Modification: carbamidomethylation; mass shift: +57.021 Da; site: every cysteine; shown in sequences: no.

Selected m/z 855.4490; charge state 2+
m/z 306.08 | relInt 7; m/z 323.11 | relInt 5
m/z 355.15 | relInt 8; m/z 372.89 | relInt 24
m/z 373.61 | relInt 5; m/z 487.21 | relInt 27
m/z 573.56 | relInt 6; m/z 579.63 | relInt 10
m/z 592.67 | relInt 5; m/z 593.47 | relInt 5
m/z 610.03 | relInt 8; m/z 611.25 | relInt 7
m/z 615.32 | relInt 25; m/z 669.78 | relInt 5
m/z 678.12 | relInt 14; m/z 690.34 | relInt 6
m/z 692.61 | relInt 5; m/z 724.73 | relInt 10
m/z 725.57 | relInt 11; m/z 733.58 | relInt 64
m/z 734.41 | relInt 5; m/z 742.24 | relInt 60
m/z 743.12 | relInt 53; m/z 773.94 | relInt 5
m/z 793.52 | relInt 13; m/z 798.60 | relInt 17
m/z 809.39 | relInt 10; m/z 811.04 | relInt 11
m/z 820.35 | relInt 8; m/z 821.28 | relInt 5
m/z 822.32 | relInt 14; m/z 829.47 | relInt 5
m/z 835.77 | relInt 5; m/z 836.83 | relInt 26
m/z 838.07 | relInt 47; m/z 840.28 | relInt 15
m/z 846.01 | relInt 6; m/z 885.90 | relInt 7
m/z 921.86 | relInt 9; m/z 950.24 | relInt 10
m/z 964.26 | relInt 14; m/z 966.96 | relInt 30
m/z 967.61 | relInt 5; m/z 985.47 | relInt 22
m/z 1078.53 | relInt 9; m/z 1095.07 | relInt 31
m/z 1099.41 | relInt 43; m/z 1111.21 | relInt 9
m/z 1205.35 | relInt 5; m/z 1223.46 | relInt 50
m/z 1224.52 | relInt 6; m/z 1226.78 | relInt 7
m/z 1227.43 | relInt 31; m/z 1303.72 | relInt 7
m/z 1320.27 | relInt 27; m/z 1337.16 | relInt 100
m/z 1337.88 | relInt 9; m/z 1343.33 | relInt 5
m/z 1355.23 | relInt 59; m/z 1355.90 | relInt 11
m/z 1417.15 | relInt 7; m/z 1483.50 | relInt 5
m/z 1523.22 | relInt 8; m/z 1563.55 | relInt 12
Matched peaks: y(3) +PEK (372.89) | y(4) +N (487.21) | y(5) +Q (615.32) | y(8) +ELQ (985.47) | y(9) +N (1099.41) | y(10) +Q (1227.43) | y(11) +Q (1355.23) | y(11)++ (678.12) | y(12) +Q (1483.50) | y(12)++ (742.24) | y(13)++ +I (798.60) | b(3) +IIQ (355.15) | b(10) (1223.46) | b(13) +NPE (1563.55) | b(8)-NH3 (950.24) | b(9)-NH3 (1078.53) | b(10)-H2O (1205.35) | b(10) M+1 (1224.52)
Putative IDs:
  IIQQQNELQQNPEK (secure, 99%)
PTMs: none
Theoretical neutral mass: 1708.8744 Da
Cleavages seen: 10 of 13
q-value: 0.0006
From protein: Type IV pilus assembly protein PilM (C8U37_102109, A0A2T5IQB4)
Organism: Trichococcus patagoniensis
Residues the ladder does not order: E7-Q9, P12-E13

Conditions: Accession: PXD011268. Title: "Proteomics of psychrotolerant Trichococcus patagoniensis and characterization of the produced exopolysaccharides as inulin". Organism of origin: Trichococcus patagoniensis. Conditions of this sample: strain: DSM 18806T; material: cells; treatment: growth at 0 °C; extract: French press lysate, in-gel tryptic digest; fraction: gel slice c. Digest: trypsin. The spectra come from LTQ Orbitrap, and fragmentation was by CID. MS2 resolution: low (0.5 m/z tolerance).